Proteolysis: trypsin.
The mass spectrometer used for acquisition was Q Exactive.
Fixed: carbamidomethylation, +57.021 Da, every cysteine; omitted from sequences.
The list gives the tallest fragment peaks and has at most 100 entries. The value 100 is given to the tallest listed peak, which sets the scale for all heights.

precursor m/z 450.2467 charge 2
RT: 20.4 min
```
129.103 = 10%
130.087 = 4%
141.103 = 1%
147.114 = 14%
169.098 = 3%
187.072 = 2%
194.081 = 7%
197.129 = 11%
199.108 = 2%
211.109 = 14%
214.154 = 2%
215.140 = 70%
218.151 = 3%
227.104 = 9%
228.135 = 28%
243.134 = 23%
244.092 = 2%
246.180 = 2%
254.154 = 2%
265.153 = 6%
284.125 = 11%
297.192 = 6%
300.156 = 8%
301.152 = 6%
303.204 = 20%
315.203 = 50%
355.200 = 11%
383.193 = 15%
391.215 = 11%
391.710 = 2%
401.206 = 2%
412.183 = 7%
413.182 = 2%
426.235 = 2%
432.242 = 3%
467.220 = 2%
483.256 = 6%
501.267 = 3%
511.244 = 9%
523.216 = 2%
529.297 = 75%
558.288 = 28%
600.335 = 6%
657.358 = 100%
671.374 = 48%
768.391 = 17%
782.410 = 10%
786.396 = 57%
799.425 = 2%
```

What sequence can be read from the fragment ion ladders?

Precursor: m/z 450.2467; charge: 2+; neutral mass: 898.479 Da.

y series from the C-terminal end, starting value H2O + H+ (19.018):
y1 147.114: +128.096 = K
y2 246.180: +99.066 = V
y3 303.204: +57.024 = G
y4 432.242: +129.038 = E
y5 529.297: +97.055 = P
y6 600.335: +71.038 = A
y7 657.358: +57.023 = G
y8 786.396: +129.038 = E
MH+ exceeds the last y ion by 113.09, corresponding to L/I

b ions in order from the N-terminus, measured from a proton (1.007):
b2 243.134: +242.127 = possibly E + L/I, or K + N
b3 300.156: +57.022 = G

The matched peptide is IEGAPEGVK, calculated mass 898.476 Da. Telling L from I takes more than these masses.

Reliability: 99%
Annotated peaks:
- 147.114: y(1)+
- 246.180: y(2)+
- 303.204: y(3)+
- 432.242: y(4)+
- 529.297: y(5)+
- 265.153: y(5)++
- 600.335: y(6)+
- 657.358: y(7)+
- 786.396: y(8)+
- 243.134: b(2)+
- 300.156: b(3)+
- 129.103: y(1)-H2O+
- 130.087: y(1)-NH3+
- 768.391: y(8)-H2O+
- 215.140: a(2)+
- 141.103: int(AP-CO)
- 169.098: int(AP)
- 187.072: int(EG)
- 199.108: int(PE-CO)
- 227.104: int(PE)
- 284.125: int(PEG)
- 383.193: int(PEGV)
Probable second peptide in the scan: VQLGGEPAK (2+), giving y(2)+ 218.151, b(2)+ 228.135, y(3)+ 315.203, y(5)+ 501.267, y(6)+ 558.288, y(7)+ 671.374